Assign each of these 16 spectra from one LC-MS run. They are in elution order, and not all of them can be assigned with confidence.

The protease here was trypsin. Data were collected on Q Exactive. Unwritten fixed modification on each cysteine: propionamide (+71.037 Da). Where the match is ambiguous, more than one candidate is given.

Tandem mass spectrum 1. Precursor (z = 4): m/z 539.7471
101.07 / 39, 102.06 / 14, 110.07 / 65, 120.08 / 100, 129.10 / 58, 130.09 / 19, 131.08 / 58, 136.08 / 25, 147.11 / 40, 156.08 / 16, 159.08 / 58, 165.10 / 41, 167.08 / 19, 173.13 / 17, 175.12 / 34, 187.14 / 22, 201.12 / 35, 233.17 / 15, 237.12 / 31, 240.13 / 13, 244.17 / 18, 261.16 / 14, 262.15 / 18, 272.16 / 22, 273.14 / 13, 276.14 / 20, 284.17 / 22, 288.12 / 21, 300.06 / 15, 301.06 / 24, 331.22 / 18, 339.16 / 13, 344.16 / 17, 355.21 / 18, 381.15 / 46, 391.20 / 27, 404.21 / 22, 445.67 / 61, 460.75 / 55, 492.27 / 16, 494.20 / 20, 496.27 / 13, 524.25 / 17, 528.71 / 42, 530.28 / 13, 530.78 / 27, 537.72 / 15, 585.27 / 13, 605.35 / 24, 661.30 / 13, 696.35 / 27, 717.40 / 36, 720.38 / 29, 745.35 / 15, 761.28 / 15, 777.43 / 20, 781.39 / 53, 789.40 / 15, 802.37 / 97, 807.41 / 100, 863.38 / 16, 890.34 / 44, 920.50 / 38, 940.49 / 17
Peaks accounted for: 147.11 [y1]; 585.27 [y4]; 781.39 [y6]; 391.20 [y6^2]; 288.12 [b5^2]; 761.28 [b7]; 381.15 [b7^2]; 890.34 [b8]; 445.67 [b8^2]; 494.20 [b9^2]; 537.72 [b10^2]; 129.10 [y1-H2O]; 130.09 [y1-NH3]; 717.40 [y6-CH4SO]; 528.71 [b10-H2O^2]; 344.16 [internal-PVM(+15.99)]; 101.07 [imm. Q]; 102.06 [imm. E]; 110.07 [imm. H]; 136.08 [imm. Y]
Interpretation: HGHNEADEPSATQPVM(+15.99)YQK with an M+1 precursor
Conf.: fairly confident, 90%

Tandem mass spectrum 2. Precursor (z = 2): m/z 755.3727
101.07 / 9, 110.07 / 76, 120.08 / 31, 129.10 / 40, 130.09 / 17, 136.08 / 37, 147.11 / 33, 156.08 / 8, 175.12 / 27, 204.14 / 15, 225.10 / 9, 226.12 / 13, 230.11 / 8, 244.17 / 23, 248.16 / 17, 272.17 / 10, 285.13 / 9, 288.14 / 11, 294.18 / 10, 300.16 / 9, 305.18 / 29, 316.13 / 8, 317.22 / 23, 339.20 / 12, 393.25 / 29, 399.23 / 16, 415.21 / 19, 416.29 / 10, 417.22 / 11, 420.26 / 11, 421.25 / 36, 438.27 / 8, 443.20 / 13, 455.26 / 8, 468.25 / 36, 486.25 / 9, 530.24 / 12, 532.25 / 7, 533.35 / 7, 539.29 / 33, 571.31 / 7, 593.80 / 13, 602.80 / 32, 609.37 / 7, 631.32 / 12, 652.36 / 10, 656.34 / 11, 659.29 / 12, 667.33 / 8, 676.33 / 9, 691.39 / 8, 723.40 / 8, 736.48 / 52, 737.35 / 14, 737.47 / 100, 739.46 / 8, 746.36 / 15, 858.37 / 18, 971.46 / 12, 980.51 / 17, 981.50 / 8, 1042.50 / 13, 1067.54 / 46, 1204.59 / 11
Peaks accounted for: 147.11 [y1]; 248.16 [y2]; 305.18 [y3]; 468.25 [y4]; 539.29 [y5]; 652.36 [y6]; 723.40 [y7]; 980.51 [y9]; 1067.54 [y10]; 1204.59 [y11]; 602.80 [y11^2]; 676.33 [y12^2]; 443.20 [b4]; 530.24 [b5]; 659.29 [b6]; 858.37 [b8]; 971.46 [b9]; 1042.50 [b10]; 129.10 [y1-H2O]; 130.09 [y1-NH3]; 593.80 [y11-H2O^2]; 667.33 [y12-H2O^2]; 288.14 [b3-H2O]; 415.21 [a4]; 746.36 [prec-H2O^2]; 225.10 [internal-HS]; 285.13 [internal-FH]; 101.07 [imm. Q]; 110.07 [imm. H]; 120.08 [imm. F]; 136.08 [imm. Y]
Interpretation: GTFHSEQAIAYGTK
Conf.: confident, 99%

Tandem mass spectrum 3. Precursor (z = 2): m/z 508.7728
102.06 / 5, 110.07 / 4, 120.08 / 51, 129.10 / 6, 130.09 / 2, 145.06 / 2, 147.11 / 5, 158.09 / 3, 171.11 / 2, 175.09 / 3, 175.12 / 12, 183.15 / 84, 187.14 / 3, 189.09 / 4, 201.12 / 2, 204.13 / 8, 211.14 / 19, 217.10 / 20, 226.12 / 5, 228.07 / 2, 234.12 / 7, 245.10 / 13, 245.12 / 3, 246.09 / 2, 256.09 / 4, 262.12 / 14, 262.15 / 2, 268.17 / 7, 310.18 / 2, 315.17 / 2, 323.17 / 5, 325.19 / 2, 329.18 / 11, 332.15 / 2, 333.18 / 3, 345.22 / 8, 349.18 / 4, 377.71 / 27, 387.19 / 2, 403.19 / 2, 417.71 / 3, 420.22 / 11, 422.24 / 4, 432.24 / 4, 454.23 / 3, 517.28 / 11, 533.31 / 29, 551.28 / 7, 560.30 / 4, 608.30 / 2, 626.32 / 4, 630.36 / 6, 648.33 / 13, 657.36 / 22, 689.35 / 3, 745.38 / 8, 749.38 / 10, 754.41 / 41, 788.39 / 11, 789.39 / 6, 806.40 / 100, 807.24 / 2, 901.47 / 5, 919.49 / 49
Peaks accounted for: 175.12 [y1]; 262.15 [y2]; 349.18 [y3]; 420.22 [y4]; 533.31 [y5]; 648.33 [y6]; 749.38 [y7]; 806.40 [y8]; 919.49 [y9]; 211.14 [b2]; 268.17 [b3]; 158.09 [y1-NH3]; 245.12 [y2-NH3]; 332.15 [y3-NH3]; 403.19 [y4-NH3]; 788.39 [y8-H2O]; 901.47 [y9-H2O]; 183.15 [a2]; 171.11 [internal-LG]; 387.19 [internal-LGTD]
Interpretation: PLGTDLASSR
Conf.: confident, 99%

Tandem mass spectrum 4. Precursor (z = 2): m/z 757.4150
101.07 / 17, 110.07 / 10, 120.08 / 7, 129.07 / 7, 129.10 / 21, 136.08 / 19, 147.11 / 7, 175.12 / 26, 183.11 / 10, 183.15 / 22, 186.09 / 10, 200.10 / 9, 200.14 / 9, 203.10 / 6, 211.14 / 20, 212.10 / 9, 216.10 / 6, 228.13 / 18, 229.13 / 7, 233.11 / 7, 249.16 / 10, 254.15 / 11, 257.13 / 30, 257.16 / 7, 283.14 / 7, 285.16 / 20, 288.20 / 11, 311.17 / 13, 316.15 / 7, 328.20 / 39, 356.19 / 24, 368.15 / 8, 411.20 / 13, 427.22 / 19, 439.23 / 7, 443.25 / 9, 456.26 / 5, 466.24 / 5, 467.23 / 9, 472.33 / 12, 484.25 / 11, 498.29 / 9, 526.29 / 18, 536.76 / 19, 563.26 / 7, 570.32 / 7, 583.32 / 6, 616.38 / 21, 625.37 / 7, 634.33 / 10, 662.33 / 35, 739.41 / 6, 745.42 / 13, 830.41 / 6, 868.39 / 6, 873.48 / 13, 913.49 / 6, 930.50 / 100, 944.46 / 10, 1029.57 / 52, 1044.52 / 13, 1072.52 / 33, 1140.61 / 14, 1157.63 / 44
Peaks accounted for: 175.12 [y1]; 288.20 [y2]; 616.38 [y6]; 745.42 [y7]; 873.48 [y8]; 930.50 [y9]; 1029.57 [y10]; 1157.63 [y11]; 129.07 [b2]; 200.10 [b3]; 257.13 [b4]; 356.19 [b5]; 484.25 [b6]; 583.32 [b7]; 1140.61 [y11-NH3]; 570.32 [y11-H2O^2]; 466.24 [b6-H2O]; 467.23 [b6-NH3]; 101.07 [a2]; 229.13 [a4]; 328.20 [a5]; 456.26 [a6]; 186.09 [internal-GQ]; 200.14 [internal-VQ-CO]; 228.13 [internal-VQ]; 285.16 [internal-GVQ]
Interpretation: AGAGVQVGQEGTAVIR with an M+1 precursor
Conf.: confident, 99%

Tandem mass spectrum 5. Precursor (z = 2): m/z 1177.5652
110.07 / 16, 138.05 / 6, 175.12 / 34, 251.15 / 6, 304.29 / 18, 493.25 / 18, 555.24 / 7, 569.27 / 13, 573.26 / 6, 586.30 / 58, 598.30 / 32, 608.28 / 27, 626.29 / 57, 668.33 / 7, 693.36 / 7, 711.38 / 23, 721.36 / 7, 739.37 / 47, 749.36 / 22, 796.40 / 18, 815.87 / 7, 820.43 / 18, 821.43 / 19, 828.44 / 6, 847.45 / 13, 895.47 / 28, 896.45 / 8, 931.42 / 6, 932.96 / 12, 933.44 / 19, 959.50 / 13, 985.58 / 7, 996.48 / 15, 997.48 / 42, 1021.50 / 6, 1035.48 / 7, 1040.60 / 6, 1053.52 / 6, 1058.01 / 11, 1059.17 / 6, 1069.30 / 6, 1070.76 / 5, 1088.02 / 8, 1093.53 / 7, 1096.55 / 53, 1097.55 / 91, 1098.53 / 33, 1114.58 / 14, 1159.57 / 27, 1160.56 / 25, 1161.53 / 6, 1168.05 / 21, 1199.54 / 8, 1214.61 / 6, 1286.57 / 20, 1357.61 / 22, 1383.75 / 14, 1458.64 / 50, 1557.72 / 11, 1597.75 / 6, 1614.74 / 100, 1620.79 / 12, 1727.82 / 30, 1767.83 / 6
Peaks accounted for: 175.12 [y1]; 586.30 [y5]; 749.36 [y6]; 997.48 [y8]; 1199.54 [y10]; 1286.57 [y11]; 1357.61 [y12]; 1458.64 [y13]; 1557.72 [y14]; 1614.74 [y15]; 1727.82 [y16]; 932.96 [y17^2]; 626.29 [b7]; 739.37 [b8]; 796.40 [b9]; 895.47 [b10]; 1767.83 [b18]; 569.27 [y5-NH3]; 608.28 [b7-H2O]; 721.36 [b8-H2O]; 598.30 [a7]; 711.38 [a8]; 1168.05 [prec-H2O^2]; 251.15 [internal-HI]; 110.07 [imm. H]
Interpretation: ASGATTHIGVTASSDTFYPGQER with an M+1 precursor
Conf.: confident, 99%

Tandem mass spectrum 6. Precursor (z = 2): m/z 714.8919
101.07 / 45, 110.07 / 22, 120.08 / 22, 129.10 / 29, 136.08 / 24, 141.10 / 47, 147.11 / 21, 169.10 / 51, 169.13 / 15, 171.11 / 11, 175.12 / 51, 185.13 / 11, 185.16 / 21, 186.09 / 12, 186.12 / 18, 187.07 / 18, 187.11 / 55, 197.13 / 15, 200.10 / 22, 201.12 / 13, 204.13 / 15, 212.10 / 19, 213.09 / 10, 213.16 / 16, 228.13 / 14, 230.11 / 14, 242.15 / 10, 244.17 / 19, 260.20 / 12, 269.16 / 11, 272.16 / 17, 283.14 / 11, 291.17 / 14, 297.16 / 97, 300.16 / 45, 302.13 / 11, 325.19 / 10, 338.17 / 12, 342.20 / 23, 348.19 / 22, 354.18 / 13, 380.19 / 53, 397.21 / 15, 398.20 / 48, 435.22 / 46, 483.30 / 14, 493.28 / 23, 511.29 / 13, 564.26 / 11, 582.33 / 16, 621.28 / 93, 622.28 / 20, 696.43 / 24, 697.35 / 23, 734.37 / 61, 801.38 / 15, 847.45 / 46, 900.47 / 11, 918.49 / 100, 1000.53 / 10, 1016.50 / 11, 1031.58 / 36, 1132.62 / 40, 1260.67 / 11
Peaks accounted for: 147.11 [y1]; 204.13 [y2]; 291.17 [y3]; 348.19 [y4]; 435.22 [y5]; 564.26 [y6]; 621.28 [y7]; 734.37 [y8]; 847.45 [y9]; 918.49 [y10]; 1031.58 [y11]; 1132.62 [y12]; 1260.67 [y13]; 169.10 [b2]; 297.16 [b3]; 398.20 [b4]; 511.29 [b5]; 582.33 [b6]; 129.10 [y1-H2O]; 186.12 [y2-H2O]; 187.11 [y2-NH3]; 380.19 [b4-H2O]; 493.28 [b5-H2O]; 141.10 [a2]; 269.16 [a3]; 483.30 [a5]; 171.11 [internal-IG]; 185.13 [internal-IA]; 187.07 [internal-GE]; 200.10 [internal-AQ]; 300.16 [internal-IGE]; 101.07 [imm. Q]
Interpretation: PAQTIALIGESGSGK
Conf.: confident, 99%

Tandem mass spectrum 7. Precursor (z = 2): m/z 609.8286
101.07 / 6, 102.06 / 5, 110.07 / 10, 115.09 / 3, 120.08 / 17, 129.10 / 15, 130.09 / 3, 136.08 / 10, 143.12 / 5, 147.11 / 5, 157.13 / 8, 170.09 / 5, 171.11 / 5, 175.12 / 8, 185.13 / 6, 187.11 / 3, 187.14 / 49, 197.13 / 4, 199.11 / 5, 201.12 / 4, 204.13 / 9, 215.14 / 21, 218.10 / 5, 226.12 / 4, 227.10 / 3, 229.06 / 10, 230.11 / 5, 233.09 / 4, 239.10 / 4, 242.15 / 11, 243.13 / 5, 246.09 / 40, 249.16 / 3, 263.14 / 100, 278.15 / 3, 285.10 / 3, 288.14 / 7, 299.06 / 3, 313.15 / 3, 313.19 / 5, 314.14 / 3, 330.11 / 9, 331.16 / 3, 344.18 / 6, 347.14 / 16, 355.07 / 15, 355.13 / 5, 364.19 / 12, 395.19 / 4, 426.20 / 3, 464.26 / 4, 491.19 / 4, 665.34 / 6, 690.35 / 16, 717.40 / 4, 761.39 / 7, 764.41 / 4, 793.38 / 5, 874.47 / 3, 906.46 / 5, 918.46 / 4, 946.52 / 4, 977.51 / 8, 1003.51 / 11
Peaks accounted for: 147.11 [y1]; 278.15 [y2]; 464.26 [y4]; 690.35 [y6]; 761.39 [y7]; 874.47 [y8]; 1003.51 [y9]; 215.14 [b2]; 344.18 [b3]; 129.10 [y1-H2O]; 130.09 [y1-NH3]; 197.13 [b2-H2O]; 187.14 [a2]; 314.14 [internal-PES]; 102.06 [imm. E]
Interpretation: TIELAPESVMK with an M+1 precursor
Conf.: tentative, 50%
Lower-ranked matches: TLELAPESVMK with an M+1 precursor, tentative, 50%
The sequence fits with Ile and with Leu.

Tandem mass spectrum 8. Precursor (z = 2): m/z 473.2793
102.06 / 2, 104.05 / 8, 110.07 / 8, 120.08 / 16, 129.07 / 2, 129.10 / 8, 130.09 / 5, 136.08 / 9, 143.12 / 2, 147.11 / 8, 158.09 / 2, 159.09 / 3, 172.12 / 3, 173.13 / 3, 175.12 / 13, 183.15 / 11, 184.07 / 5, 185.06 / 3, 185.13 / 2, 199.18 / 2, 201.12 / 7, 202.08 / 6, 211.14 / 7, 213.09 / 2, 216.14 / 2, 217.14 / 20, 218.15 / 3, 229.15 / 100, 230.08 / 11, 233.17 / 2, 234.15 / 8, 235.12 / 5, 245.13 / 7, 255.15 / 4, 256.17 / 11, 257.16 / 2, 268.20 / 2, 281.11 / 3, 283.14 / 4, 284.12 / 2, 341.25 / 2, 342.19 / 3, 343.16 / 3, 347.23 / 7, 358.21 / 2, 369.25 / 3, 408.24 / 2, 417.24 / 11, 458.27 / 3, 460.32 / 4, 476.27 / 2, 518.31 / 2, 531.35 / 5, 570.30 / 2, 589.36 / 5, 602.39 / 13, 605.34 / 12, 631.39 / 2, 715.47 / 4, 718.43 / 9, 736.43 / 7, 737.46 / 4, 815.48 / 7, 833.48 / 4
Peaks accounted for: 147.11 [y1]; 234.15 [y2]; 347.23 [y3]; 460.32 [y4]; 531.35 [y5]; 602.39 [y6]; 715.47 [y7]; 230.08 [b2]; 343.16 [b3]; 129.10 [y1-H2O]; 130.09 [y1-NH3]; 216.14 [y2-H2O]; 202.08 [a2]
Interpretation: NDIAALLSK with an M+1 precursor
Conf.: confident, 99%

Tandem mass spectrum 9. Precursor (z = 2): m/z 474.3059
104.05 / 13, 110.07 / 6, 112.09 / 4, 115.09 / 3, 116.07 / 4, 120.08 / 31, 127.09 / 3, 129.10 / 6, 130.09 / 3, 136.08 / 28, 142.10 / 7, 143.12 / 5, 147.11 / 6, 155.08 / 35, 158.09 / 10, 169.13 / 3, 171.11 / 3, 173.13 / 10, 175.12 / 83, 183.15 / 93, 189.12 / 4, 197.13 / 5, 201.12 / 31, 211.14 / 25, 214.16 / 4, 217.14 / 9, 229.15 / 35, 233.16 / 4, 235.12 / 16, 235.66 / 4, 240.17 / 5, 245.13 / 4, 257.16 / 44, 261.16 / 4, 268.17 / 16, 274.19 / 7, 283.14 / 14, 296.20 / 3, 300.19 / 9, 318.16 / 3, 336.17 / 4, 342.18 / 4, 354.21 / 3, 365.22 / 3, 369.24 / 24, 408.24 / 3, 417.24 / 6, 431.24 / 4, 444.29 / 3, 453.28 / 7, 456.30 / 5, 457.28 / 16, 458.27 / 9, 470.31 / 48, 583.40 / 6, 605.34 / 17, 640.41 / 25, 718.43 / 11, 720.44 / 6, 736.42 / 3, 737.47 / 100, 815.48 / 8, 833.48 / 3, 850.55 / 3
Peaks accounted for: 175.12 [y1]; 274.19 [y2]; 470.31 [y4]; 235.66 [y4^2]; 583.40 [y5]; 640.41 [y6]; 737.47 [y7]; 369.24 [y7^2]; 850.55 [y8]; 211.14 [b2]; 365.22 [b4]; 158.09 [y1-NH3]; 257.16 [y2-NH3]; 453.28 [y4-NH3]; 720.44 [y7-NH3]; 183.15 [a2]; 127.09 [internal-PG-CO]; 143.12 [internal-GL-CO]; 155.08 [internal-PG]; 169.13 [internal-PV-CO]; 171.11 [internal-GL]; 197.13 [internal-PV]; 268.17 [internal-LPG]; 296.20 [internal-PVV]; 112.09 [imm. R-NH3]
Interpretation: PLPGLPVVR
Conf.: confident, 99%

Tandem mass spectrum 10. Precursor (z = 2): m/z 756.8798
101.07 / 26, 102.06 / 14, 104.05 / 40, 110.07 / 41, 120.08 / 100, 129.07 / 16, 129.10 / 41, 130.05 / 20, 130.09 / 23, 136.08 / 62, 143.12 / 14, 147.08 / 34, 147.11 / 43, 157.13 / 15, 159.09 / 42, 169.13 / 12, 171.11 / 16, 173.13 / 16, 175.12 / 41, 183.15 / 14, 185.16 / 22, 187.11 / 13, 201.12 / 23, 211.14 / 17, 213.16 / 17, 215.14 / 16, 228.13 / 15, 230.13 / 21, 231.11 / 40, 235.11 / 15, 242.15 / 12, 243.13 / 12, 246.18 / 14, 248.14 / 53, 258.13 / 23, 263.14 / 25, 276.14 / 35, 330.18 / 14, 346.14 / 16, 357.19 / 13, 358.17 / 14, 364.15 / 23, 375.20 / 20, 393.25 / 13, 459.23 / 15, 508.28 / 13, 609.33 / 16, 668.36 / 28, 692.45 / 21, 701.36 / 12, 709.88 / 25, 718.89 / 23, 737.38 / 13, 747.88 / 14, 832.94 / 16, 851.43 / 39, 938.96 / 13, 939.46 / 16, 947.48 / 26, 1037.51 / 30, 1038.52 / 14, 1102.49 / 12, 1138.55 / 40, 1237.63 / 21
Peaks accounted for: 147.11 [y1]; 246.18 [y2]; 393.25 [y3]; 508.28 [y4]; 609.33 [y5]; 737.38 [y6]; 851.43 [y7]; 1037.51 [y8]; 1138.55 [y9]; 1237.63 [y10]; 276.14 [b2]; 375.20 [b3]; 129.10 [y1-H2O]; 130.09 [y1-NH3]; 258.13 [b2-H2O]; 357.19 [b3-H2O]; 358.17 [b3-NH3]; 459.23 [b4-NH3]; 1102.49 [b9-H2O]; 101.07 [a1]; 248.14 [a2]; 747.88 [prec-H2O^2]; 173.13 [internal-VT-CO]; 201.12 [internal-VT]; 346.14 [internal-TDF-H2O]; 364.15 [internal-TDF]; 120.08 [imm. F]; 159.09 [imm. W]
Interpretation: QFVTWNQTDFVK
Conf.: confident, 99%

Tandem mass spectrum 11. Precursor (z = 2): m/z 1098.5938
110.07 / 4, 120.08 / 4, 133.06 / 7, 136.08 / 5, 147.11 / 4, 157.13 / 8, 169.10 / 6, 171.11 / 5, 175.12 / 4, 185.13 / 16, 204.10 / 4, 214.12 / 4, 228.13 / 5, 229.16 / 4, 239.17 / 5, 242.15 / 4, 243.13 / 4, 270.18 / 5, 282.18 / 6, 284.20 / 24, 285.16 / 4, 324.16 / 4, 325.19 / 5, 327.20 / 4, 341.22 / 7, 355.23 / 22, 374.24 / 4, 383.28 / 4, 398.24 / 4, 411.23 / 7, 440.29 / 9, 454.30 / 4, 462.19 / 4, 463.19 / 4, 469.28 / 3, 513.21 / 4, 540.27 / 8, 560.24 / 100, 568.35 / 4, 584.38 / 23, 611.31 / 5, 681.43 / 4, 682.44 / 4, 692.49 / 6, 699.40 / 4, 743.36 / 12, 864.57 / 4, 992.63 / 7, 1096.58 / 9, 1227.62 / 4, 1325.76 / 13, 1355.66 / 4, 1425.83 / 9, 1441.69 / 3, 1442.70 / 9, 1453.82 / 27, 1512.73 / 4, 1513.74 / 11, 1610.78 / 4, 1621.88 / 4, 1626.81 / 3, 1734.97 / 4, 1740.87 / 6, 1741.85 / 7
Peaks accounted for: 133.06 [y1]; 204.10 [y2]; 743.36 [y7]; 383.28 [b3]; 692.49 [b6]; 864.57 [b8]; 992.63 [b9]; 1325.76 [b12]; 1453.82 [b13]; 1734.97 [b16]; 1425.83 [a13]; 120.08 [imm. F]
Interpretation: ILRPLVTAQFGEQPALEEAN
Conf.: confident, 99%

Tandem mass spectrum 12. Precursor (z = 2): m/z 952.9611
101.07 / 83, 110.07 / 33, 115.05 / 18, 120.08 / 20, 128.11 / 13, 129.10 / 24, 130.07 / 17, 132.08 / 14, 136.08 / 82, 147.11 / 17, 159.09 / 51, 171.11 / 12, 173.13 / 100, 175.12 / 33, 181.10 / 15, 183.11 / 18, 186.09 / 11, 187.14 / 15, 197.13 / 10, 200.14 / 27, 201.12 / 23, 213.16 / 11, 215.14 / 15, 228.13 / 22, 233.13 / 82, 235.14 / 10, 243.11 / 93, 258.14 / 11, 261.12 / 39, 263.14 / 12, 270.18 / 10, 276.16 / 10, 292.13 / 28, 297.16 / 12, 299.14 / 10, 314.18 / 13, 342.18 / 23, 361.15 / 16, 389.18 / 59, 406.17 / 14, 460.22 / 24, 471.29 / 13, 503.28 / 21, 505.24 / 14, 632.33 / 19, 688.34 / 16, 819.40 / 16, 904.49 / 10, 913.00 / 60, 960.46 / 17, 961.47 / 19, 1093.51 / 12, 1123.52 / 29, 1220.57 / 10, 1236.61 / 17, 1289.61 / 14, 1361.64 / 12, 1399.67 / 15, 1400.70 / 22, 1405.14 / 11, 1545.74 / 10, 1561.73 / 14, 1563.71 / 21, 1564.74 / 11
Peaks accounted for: 147.11 [y1]; 276.16 [y2]; 503.28 [y4]; 632.33 [y5]; 960.46 [y8]; 1123.52 [y9]; 1236.61 [y10]; 1399.67 [y11]; 115.05 [b2]; 243.11 [b3]; 342.18 [b4]; 505.24 [b5]; 129.10 [y1-H2O]; 258.14 [y2-H2O]; 1545.74 [y12-NH3]; 314.18 [a4]; 101.07 [imm. Q]; 136.08 [imm. Y]; 961.47 [y8 isotope]
Interpretation: GGQVYYLYNDVENIEK with an M+1 precursor
Conf.: confident, 99%

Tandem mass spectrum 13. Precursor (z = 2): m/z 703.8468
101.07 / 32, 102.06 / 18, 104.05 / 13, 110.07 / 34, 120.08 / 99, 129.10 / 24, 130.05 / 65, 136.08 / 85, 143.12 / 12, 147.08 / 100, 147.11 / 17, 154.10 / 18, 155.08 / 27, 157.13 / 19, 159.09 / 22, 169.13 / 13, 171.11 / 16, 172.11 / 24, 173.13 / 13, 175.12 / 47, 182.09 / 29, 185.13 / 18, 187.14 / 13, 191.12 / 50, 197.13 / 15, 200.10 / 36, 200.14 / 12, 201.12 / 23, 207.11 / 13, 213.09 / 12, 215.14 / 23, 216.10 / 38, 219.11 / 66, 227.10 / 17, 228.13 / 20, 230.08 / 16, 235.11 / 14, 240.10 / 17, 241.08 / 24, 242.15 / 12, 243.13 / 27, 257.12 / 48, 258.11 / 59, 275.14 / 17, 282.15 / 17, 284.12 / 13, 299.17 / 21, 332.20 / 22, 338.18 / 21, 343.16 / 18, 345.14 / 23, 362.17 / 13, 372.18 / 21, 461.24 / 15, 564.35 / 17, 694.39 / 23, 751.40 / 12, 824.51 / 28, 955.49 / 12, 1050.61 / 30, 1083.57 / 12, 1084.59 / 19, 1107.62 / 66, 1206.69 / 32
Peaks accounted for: 147.08 [y1]; 275.14 [y2]; 362.17 [y3]; 219.11 [b2]; 332.20 [b3]; 461.24 [b4]; 130.05 [y1-NH3]; 257.12 [y2-H2O]; 258.11 [y2-NH3]; 345.14 [y3-NH3]; 191.12 [a2]; 343.16 [internal-LDN]; 372.18 [internal-LEE]; 101.07 [imm. Q]; 102.06 [imm. E]; 120.08 [imm. F]
Interpretation: AFLEELDNLSQQ
Conf.: confident, 99%

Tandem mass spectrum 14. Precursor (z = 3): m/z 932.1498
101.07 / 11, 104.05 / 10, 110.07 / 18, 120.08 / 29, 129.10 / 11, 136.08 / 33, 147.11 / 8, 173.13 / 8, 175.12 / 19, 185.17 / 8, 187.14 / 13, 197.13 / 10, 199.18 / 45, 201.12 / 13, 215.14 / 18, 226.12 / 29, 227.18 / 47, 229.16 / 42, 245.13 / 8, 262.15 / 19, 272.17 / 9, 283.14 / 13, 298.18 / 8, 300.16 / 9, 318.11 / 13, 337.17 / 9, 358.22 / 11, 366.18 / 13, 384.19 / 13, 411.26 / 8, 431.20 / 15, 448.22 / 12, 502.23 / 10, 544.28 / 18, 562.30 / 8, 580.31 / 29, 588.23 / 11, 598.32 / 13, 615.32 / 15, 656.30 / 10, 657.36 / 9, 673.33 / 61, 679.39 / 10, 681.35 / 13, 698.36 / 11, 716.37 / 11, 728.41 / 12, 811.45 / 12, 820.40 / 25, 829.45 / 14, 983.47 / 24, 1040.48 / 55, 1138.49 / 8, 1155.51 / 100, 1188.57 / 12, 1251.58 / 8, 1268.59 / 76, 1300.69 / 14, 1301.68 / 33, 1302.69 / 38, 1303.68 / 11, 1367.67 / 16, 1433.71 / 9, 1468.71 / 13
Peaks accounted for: 175.12 [y1]; 262.15 [y2]; 448.22 [y4]; 673.33 [y6]; 337.17 [y6^2]; 820.40 [y7]; 983.47 [y8]; 1040.48 [y9]; 1155.51 [y10]; 1268.59 [y11]; 1468.71 [y13]; 227.18 [b2]; 358.22 [b3]; 544.28 [b5]; 657.36 [b6]; 728.41 [b7]; 829.45 [b8]; 656.30 [y6-NH3]; 199.18 [a2]; 173.13 [internal-TV-CO]; 187.14 [internal-TL-CO]; 197.13 [internal-TL-H2O]; 201.12 [internal-TV]; 215.14 [internal-TL]; 226.12 [internal-PQ]; 245.13 [internal-IM]; 283.14 [internal-PQG]; 300.16 [internal-ADL]; 318.11 [internal-MAD]; 384.19 [internal-TPQG]; 431.20 [internal-IMAD]; 598.32 [internal-PQGTLT]; 101.07 [imm. Q]; 104.05 [imm. M]; 120.08 [imm. F]; 136.08 [imm. Y]
Interpretation: IIMADLATPQGTLTVIN(+0.98)GYFPQGESR with an M+1 precursor
Conf.: fairly confident, 90%

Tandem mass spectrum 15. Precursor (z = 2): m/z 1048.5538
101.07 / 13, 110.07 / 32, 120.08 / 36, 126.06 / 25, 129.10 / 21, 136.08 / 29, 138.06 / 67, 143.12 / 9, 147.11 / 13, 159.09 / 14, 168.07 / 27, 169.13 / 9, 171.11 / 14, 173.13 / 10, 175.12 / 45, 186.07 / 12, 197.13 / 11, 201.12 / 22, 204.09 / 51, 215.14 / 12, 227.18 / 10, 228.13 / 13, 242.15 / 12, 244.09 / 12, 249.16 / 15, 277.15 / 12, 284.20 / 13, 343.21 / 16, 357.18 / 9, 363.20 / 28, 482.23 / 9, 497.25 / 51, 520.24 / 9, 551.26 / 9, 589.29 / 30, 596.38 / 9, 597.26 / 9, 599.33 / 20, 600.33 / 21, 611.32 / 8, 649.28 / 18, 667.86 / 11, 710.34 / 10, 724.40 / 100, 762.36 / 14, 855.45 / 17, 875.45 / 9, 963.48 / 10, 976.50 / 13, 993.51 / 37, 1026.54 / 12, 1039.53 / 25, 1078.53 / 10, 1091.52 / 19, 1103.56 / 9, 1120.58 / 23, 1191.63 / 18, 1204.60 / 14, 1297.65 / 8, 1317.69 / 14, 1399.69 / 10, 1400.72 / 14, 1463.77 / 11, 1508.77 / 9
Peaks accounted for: 147.11 [y1]; 482.23 [y4]; 597.26 [y5]; 710.34 [y6]; 1120.58 [y10]; 1191.63 [y11]; 277.15 [b2]; 520.24 [b4]; 129.10 [y1-H2O]; 1103.56 [y10-NH3]; 249.16 [a2]; 1039.53 [prec-NH3^2]; 101.07 [imm. Q]; 136.08 [imm. Y]
Interpretation: LYDQLSAIAPTLVLDYGDK with an M+1 precursor
Conf.: fairly confident, 85%
Lower-ranked matches: another sequence or form, doubtful, 15%

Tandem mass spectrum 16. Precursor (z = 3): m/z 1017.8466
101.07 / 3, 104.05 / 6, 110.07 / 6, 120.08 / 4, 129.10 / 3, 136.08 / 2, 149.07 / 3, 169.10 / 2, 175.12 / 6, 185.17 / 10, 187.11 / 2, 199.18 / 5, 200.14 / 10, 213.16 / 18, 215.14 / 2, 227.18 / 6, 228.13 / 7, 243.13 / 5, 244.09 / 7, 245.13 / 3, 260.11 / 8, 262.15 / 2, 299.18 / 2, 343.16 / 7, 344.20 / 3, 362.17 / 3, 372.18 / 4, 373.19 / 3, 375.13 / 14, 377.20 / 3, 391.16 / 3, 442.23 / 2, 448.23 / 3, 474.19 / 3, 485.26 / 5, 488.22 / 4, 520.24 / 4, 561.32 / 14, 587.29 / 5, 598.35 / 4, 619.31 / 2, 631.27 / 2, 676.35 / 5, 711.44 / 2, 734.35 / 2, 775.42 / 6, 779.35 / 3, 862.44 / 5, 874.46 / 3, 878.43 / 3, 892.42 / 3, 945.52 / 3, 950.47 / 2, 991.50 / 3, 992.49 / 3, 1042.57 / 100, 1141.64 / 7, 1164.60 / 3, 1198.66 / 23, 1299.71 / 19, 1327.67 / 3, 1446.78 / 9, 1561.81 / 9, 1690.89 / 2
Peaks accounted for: 950.47 [y8]; 1164.60 [y10]; 862.44 [y15^2]; 227.18 [b2]; 598.35 [b5]; 1327.67 [b12]; 129.10 [y1-H2O]; 199.18 [a2]; 110.07 [imm. H]; 136.08 [imm. Y]
Interpretation: LIIEELLEDGSDPDALYTIEHHLSAEK with an M+1 precursor
Conf.: tentative, 60%
Lower-ranked matches: another sequence or form, tentative, 40%